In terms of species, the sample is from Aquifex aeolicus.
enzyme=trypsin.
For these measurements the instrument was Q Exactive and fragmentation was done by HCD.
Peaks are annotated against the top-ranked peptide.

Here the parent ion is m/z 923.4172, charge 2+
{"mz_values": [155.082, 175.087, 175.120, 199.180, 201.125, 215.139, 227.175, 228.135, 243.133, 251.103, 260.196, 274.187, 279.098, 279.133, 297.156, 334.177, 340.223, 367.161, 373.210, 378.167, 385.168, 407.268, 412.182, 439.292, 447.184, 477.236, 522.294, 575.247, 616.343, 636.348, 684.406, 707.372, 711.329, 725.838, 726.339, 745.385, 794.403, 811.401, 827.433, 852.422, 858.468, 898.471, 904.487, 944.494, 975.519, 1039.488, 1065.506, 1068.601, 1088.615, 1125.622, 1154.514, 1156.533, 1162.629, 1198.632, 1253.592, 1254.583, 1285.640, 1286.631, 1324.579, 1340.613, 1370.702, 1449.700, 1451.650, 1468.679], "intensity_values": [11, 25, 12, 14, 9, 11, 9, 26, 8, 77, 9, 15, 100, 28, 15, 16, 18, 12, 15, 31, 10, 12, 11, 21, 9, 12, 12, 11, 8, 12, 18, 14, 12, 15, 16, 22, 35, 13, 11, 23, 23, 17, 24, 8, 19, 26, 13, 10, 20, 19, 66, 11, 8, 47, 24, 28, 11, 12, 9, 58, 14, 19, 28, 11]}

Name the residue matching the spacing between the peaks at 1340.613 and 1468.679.
A residue mass of 128.059, that of glutamine (Q), matches the observed gap of 128.066.

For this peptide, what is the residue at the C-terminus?
K (lysine).

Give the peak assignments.
b2 at 279.098, a2 at 251.103, y10 at 1154.514, y12 at 1340.613, y7 at 794.403, b3 at 378.167, y13-NH3 at 1451.650, internal VQ at 228.135, y9 at 1039.488, y11 at 1253.592, y13-H2O^2+ 13C at 726.339, y13-H2O^2+ at 725.838, y6 at 707.372, y3 at 407.268, y4 at 522.294, b5-H2O at 575.247, y13 at 1468.679, y2 at 260.196

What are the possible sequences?
1. DYVQSVDNMSANDFLK 99%

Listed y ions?
y2, y3, y4, y6, y7, y9, y10, y11, y12 and y13.

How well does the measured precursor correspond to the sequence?
Calc. m/z 923.4198, error -2.8 ppm.

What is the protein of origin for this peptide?
Flagellar hook assembly protein (aq_1858, O67710), residues 18 to 33.

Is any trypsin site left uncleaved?
None.